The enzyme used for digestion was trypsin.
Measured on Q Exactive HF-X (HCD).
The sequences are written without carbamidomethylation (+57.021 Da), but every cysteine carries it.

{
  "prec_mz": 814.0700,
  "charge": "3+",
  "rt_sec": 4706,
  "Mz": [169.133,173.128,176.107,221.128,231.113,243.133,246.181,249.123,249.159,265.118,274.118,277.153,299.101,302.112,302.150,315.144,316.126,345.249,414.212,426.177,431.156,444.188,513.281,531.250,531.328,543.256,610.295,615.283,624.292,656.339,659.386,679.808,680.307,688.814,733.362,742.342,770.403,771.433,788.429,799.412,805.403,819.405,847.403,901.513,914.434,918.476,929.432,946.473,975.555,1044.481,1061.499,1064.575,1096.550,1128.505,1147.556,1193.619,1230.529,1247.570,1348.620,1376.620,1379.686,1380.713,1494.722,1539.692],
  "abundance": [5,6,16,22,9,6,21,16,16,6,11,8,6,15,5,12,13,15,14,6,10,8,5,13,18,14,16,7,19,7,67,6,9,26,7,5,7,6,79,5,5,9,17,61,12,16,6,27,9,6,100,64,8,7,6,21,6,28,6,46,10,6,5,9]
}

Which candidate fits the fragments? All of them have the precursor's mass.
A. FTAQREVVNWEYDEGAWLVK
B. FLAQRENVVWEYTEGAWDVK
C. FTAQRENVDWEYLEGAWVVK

C, sequence FTAQRENVDWEYLEGAWVVK. Match counts for b and y ions: 5 for A, 2 for B and 23 for C.

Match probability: 0.99
Peak identities:
173.128 → y3²⁺
221.128 → a2
231.113 → b2-H2O
243.133 → internal-LE
246.181 → y2
249.123 → b2
249.159 → internal-YL-CO
274.118 → internal-DW-CO
277.153 → internal-YL
302.112 → internal-DW
302.150 → b3-H2O
315.144 → internal-GAW
316.126 → internal-WE
345.249 → y3
414.212 → internal-GAWV
431.156 → internal-DWE
444.188 → internal-EGAW
531.250 → b9²⁺
531.328 → y4
615.283 → b10-H2O²⁺
624.292 → b10²⁺
659.386 → y6
679.808 → b11-H2O²⁺
680.307 → b11-NH3²⁺
688.814 → b11²⁺
733.362 → b6
788.429 → y7
819.405 → a7
847.403 → b7
901.513 → y8
918.476 → a8
946.473 → b8
1044.481 → b9-NH3
1061.499 → b9
1064.575 → y9
1096.550 → y18²⁺
1193.619 → y10
1247.570 → b10
1348.620 → a11
1376.620 → b11
1379.686 → y11
1494.722 → y12
1539.692 → b12